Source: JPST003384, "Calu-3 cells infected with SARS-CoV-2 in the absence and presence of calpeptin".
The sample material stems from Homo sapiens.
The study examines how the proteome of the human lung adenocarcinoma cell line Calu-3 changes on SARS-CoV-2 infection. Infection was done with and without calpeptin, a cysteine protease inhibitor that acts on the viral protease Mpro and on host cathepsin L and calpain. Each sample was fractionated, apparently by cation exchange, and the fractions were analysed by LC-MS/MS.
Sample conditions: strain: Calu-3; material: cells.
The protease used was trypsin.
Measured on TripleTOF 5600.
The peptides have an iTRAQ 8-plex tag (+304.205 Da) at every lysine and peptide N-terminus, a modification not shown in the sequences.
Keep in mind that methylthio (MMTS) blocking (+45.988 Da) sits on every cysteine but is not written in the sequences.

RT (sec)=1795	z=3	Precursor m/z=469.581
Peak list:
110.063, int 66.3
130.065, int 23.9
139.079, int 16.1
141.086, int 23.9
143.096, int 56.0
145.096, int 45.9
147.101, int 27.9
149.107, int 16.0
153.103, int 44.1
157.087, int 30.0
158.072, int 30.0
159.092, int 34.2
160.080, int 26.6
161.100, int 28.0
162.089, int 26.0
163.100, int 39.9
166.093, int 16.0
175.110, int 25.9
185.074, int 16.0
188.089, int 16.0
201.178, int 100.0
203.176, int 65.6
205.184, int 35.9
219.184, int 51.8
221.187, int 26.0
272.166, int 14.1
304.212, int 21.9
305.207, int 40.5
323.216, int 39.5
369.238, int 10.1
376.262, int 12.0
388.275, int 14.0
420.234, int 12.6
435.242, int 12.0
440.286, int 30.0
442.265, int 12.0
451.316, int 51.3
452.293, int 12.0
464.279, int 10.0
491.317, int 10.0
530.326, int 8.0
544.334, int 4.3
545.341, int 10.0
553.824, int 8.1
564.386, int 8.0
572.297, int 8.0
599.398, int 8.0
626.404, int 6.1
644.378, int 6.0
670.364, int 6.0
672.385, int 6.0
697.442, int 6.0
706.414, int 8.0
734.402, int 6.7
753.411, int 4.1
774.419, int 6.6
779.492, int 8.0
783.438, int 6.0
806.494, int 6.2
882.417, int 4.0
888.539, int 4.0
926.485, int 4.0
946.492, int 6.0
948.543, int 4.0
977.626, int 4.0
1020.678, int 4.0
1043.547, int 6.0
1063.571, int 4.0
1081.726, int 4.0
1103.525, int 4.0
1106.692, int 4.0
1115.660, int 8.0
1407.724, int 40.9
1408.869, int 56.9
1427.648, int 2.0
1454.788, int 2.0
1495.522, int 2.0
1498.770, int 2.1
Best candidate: unidentified
Neutral mass: 1405.721 Da